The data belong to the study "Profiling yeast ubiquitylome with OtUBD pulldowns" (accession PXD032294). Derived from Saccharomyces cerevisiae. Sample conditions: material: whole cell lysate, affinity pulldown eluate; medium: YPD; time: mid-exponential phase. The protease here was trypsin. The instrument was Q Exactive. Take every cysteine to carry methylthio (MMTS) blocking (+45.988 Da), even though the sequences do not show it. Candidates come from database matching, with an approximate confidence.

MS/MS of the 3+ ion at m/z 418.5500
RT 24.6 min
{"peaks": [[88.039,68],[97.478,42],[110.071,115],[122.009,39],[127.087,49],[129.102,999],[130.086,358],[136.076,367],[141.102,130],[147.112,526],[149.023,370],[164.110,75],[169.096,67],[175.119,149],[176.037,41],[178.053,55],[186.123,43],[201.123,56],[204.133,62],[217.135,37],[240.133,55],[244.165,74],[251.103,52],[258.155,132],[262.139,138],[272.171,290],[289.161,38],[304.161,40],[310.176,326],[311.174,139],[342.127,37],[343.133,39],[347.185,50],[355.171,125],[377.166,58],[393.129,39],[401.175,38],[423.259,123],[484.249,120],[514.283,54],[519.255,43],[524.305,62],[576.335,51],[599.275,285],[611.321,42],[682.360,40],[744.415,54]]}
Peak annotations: 147.112 y1 | 310.176 y2 | 423.259 y3 | 524.305 y4 | 129.102 b2^2 | 130.086 y1-17 | 88.039 D immonium | 136.076 Y immonium
Ranked matches:
  KKENDDTIYK | 99%
Modifications: none | Matched intensity: 46% | Source protein: Low affinity K(+) transporter 1 (KCH1, P47114) | Location: 276-285 | Species: Saccharomyces cerevisiae | Observed mass: 1252.628 Da | Residues whose order the peaks leave open: E3-D6